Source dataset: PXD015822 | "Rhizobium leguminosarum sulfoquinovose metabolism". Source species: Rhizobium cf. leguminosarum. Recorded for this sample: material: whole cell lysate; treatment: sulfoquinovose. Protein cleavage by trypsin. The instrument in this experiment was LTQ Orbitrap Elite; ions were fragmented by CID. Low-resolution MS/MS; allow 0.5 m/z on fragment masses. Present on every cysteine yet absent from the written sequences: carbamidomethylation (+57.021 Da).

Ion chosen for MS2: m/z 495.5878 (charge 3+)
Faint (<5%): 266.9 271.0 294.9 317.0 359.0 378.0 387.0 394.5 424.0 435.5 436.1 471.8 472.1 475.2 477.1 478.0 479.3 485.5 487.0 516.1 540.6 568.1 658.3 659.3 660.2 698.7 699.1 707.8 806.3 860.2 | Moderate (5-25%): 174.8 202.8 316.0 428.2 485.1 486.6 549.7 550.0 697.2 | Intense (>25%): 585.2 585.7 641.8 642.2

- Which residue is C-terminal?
  R, that is, arginine.

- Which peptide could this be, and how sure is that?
  AMLAEVDALHASTR (confidence 99%)

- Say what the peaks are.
  b2+ = 202.8; b3+ = 316.0; b4+ = 387.0; y12+++ = 428.2; y8++ = 435.5; y13+++ = 471.8; y9++ = 485.1; y10++ = 549.7; y11++ = 585.2; y12++ = 641.8